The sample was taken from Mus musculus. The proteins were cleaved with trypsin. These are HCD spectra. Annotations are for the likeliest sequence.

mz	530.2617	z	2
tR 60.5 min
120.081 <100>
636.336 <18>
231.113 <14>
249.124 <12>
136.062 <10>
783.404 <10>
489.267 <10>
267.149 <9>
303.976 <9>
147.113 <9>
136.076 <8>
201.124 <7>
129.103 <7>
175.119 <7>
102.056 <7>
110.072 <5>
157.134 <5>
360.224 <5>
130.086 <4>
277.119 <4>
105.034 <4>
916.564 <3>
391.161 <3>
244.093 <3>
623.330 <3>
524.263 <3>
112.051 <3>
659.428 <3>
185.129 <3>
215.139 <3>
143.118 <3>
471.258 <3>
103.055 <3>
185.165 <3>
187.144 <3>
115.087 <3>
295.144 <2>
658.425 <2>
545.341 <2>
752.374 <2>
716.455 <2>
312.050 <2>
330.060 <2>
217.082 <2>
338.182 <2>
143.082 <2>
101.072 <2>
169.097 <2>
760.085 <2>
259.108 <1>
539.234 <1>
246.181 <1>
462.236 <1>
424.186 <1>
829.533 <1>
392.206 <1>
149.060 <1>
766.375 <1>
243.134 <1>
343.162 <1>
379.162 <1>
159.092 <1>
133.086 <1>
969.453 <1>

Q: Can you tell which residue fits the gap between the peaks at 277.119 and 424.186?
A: The two peaks differ by 147.067; this matches phenylalanine (F), residue mass 147.068.

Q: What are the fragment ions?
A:
- 147.113: y1+ +K
- 246.181: y2+ +V
- 360.224: y3+ +N
- 489.267: y4+ +E
- 636.336: y5+ +F
- 783.404: y6+ +F
- 392.206: y6++
- 277.119: b2+ +EF
- 424.186: b3+ +F
- 129.103: y1-H2O+
- 130.086: y1-NH3+
- 471.258: y4-H2O+
- 766.375: y6-NH3+
- 259.108: b2-H2O+
- 102.056: a1+
- 249.124: a2+
- 244.093: internal EN
- 267.149: internal FF-CO
- 295.144: internal FF
- 343.162: internal ENV
- 391.161: internal FEN
- 120.081: imm F

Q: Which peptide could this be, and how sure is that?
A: EFFFENVK, probability 99%

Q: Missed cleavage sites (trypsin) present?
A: Missed sites: 0.

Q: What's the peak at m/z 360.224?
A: The m/z 360.224 peak is y3+, meaning the last 3 residues (NVK), charge 1+.

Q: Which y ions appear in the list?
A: y1, y2, y3, y4, y5 and y6.

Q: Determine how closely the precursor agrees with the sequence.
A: Error in ppm: +1.5 (calculated m/z 530.2609).